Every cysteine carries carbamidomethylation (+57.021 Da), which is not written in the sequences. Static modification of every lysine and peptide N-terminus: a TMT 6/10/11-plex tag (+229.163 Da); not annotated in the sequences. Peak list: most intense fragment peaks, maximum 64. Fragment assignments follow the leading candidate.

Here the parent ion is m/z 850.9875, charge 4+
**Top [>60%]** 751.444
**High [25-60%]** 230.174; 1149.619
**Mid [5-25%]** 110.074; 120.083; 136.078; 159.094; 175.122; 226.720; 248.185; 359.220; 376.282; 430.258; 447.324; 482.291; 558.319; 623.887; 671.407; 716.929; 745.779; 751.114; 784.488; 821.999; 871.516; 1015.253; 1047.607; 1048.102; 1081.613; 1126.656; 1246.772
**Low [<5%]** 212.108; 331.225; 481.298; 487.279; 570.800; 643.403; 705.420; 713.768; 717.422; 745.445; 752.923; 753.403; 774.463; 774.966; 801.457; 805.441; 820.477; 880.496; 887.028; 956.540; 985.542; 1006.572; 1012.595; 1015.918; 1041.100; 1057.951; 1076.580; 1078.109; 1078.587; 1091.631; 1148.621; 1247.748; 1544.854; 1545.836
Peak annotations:
376.282 y1 +K
447.324 y2 +A
705.420 y4 +EE
1246.772 y7 +PSK
623.887 y7²⁺
716.929 y8²⁺ +W
821.999 y10²⁺ +PL
1126.656 y15²⁺
751.444 y15³⁺
359.220 b1 +E
430.258 b2 +A
487.279 b3 +G
558.319 b4 +A
671.407 b5 +L
784.488 b6 +L
871.516 b7 +S
1149.619 b9 +YD
1078.109 b17²⁺
985.542 b22³⁺
1012.595 y13-NH3²⁺
331.225 a1
643.403 a5
212.108 int PN
481.298 int PNLR
136.078 imm. Y
159.094 imm. W
230.174 whole tag
717.422 y8²⁺ 13C
Call: EAGALLSYDPNLREPLWPSKEEAK
Probability correct: 0.99
Mods: only the fixed ones | Chemical formula: C146[13C]12H249N34[15N]3O45 | Calculated monoisotopic mass: 3399.8647 Da | Precursor error: +16.5 ppm | Backbone bonds with an ion: 14 of 23 | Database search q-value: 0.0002 | Protein: Probable fructokinase-1 (At2g31390, Q9SID0) | Species: Arabidopsis thaliana | Observed mass: 3399.921 Da

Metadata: Organism(s): Arabidopsis thaliana. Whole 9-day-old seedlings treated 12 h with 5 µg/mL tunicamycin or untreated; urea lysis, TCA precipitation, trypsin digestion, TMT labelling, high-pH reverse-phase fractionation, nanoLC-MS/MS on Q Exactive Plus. Recorded for this sample: material: whole seedlings. Protease for the digest: trypsin. MS2 fragmentation method: HCD.